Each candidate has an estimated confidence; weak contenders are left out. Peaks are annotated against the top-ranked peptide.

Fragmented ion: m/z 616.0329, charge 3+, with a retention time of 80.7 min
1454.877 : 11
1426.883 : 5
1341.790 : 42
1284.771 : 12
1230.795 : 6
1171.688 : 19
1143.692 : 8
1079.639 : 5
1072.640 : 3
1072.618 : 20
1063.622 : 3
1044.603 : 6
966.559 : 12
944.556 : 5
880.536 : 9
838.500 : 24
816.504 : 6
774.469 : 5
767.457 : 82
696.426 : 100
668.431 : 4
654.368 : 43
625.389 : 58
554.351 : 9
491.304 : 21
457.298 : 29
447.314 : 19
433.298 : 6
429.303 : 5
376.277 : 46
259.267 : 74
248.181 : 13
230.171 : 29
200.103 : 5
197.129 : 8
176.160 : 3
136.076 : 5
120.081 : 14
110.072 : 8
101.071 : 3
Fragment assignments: imm Q = 101.071, imm Y = 136.076, internal VP = 197.129, internal AQ = 200.103, tag ion = 230.171, y1 = 376.277, a3 = 429.303, b3 = 457.298, y2 = 491.304, b4 = 554.351, b5 = 625.389, y3 = 654.368, a6 = 668.431, b6 = 696.426, b7 = 767.457, b8 = 838.500, y5 = 880.536, b9 = 966.559, b10 = 1079.639
Likeliest peptide: [TMT6plex]-AGVPAAAAQLLYDK[TMT6plex], probability 0.99
PTMs: a TMT 6/10/11-plex tag on the N-terminus and a TMT 6/10/11-plex tag on K14; Calculated monoisotopic mass: 1845.0766 Da; Precursor mass error: +0.2 ppm; Source protein: UvrABC system protein C (uvrC, P14951); Observed mass: 1845.077 Da

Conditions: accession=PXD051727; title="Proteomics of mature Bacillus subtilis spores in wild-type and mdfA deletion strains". Sample species: Bacillus subtilis PY79. The sample: strain: PY79; material: mature spores; extract: high pH reversed-phase peptide fraction; fraction: 6. Proteolytic enzyme: trypsin. Instrument of acquisition: Orbitrap Fusion.